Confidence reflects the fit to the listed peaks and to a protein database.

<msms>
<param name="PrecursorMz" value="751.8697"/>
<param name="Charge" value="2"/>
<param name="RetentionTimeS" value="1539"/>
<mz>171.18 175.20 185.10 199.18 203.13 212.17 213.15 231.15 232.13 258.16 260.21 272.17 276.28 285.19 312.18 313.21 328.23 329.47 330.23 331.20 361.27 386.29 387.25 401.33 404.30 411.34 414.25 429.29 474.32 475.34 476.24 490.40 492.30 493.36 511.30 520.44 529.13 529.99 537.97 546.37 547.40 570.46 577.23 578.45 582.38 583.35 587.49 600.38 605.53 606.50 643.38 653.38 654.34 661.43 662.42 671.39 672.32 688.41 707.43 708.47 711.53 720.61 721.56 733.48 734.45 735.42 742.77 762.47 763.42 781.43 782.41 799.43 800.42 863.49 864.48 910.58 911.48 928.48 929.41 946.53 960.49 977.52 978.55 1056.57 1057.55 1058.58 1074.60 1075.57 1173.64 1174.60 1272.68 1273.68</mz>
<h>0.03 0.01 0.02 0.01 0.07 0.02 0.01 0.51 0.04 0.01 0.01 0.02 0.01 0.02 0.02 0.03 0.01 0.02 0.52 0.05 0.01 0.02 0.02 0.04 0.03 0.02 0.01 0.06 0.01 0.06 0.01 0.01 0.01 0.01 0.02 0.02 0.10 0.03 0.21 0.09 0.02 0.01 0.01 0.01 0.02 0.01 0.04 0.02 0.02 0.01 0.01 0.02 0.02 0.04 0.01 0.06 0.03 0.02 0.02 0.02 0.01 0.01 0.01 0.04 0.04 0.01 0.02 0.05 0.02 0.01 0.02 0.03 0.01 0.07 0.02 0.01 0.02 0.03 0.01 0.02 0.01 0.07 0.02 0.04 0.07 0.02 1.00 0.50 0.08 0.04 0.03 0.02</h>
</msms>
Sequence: TEVVPNTTDAAQEK
Match probability: 99%
Modifications: none
Calculated monoisotopic mass: 1501.7260 Da
Precursor error: -0.8 ppm
Precursor neutral mass: 1501.725 Da
Stretches of unproven order: T1-E2, Q12-K14
Annotation: 1074.60 [y10]; 330.23 [b3]; 231.15 [b2]; 1075.57 [y10 13C]; 537.97 [y10++]; 529.13 [y10-H2O++]; 546.37 [y5]; 1173.64 [y11]; 863.49 [y8]; 203.13 [a2]; 1057.55 [y10-NH3]; 977.52 [y9]; 429.29 [b4]; 475.34 [y4]; 762.47 [y7]; 587.49 [y11++]; 1056.57 [y10-H2O]; 661.43 [y6]; 1174.60 [y11 13C]; 401.33 [a4]; 1272.68 [y12]; 313.21 [b3-NH3]; 404.30 [y3]; 1058.58 [y10-NH3 13C]; 978.55 [y9 13C]; 1273.68 [y12 13C]; 864.48 [y8 13C]; 547.40 [y5 13C]; 312.18 [b3-H2O]; 763.42 [y7 13C]; 662.42 [y6 13C]; 476.24 [y4 13C]

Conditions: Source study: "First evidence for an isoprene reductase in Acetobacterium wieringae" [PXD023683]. Sample conditions: organism: enrichment culture (Acetobacterium wieringae and Comamonas sp.); material: cells; medium: H2/bicarbonate minimal medium; treatment: isoprene; time: 10 days. Proteins were cut into peptides with trypsin. Instrument: Orbitrap Fusion Lumos (fragmentation by HCD). MS2 resolution: low (0.5 m/z tolerance).